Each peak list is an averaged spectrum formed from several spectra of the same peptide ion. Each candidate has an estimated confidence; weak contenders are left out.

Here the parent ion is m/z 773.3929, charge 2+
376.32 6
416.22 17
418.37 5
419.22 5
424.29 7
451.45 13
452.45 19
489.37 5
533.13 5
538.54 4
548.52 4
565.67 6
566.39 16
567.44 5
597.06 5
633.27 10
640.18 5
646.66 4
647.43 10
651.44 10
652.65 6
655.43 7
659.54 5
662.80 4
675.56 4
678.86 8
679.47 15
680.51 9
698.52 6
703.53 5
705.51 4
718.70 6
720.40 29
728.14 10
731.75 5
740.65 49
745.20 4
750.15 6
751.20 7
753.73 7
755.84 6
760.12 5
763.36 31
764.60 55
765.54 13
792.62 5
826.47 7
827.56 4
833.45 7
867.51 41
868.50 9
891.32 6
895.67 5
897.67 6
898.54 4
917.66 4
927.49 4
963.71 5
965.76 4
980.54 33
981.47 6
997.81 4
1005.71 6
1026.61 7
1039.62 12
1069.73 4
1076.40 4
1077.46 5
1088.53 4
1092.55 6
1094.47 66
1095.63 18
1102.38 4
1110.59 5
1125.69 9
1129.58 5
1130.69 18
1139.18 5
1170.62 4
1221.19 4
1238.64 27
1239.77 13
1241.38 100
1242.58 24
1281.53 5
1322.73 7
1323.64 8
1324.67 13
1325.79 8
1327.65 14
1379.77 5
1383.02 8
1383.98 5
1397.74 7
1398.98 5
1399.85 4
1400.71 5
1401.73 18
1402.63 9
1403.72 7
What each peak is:
416.22	y4
633.27	y6
720.40	y7
867.51	y8
980.54	y9
1094.47	y10
452.45	b1
566.39	b2
679.47	b3
826.47	b4
1130.69	b7
895.67	b5-18
424.29	a1
538.54	a2
651.44	a3
764.60	precursor-18^2
567.44	b2 isotope
827.56	b4 isotope
868.50	y8 isotope
981.47	y9 isotope
1095.63	y10 isotope
Best candidate: [+304.2054]-FNIFSGC[+57.0215]PSGR, 99%
Modified residues: an iTRAQ 8-plex tag on the N-terminus and carbamidomethylation on C7; Chemical formula: C61[13C]7H104N19[15N]O19S; Calculated mass: 1544.7713 Da; Matched intensity: 36%; Bond coverage: 6 of 10; Order not fixed by the main ion series: G6-C7, P8-R11

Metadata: Organism(s): Arabidopsis thaliana. Fragmented using CID. Fragment masses are of low resolution, good to about 0.5 m/z.